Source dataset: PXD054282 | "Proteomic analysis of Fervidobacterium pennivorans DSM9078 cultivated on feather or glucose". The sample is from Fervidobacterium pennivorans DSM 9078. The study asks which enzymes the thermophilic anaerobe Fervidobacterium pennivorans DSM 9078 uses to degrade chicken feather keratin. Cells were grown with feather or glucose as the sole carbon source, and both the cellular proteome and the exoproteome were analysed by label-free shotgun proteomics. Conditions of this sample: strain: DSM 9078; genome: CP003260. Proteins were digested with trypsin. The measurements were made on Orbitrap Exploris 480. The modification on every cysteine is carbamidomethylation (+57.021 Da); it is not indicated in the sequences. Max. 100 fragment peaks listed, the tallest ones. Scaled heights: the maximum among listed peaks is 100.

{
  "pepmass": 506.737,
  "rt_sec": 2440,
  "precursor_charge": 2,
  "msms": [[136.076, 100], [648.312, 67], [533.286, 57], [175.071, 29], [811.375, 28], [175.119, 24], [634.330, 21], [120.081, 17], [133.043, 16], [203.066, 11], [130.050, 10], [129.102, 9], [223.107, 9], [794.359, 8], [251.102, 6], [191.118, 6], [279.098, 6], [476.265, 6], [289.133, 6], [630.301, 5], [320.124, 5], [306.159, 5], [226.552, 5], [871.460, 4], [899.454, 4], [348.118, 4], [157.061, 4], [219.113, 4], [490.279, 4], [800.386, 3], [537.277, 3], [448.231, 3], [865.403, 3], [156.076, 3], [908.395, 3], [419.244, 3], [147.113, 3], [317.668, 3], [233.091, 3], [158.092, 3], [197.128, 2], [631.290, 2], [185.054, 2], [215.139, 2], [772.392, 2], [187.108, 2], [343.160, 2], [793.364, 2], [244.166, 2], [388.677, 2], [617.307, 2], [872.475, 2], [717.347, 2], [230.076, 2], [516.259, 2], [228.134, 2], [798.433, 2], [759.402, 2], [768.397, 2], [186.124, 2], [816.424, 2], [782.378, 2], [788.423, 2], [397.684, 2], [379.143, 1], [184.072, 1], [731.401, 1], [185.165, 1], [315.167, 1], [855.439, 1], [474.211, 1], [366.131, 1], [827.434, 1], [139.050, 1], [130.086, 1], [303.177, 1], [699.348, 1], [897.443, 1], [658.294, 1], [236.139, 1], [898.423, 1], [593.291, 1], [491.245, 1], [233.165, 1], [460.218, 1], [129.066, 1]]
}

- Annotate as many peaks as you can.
  y1 = 175.12, y2 = 303.18, y4 = 537.28, y5 = 634.33, y5 2+ = 317.67, y6 = 794.36, y6 2+ = 397.68, y7 = 865.40, b2 = 219.11, b3 = 379.14, y1-NH3 = 158.09, y5-NH3 = 617.31, y6-H2O 2+ = 388.68, a2 = 191.12, Imm-F = 120.08, Imm-C(cam) = 133.04

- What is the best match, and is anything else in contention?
  1. FACPSFQR	99%

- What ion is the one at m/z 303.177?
  The peak at m/z 303.177 belongs to y2, i.e. the last 2 residues (QR), charge 1+.

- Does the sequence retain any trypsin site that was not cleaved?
  No, none.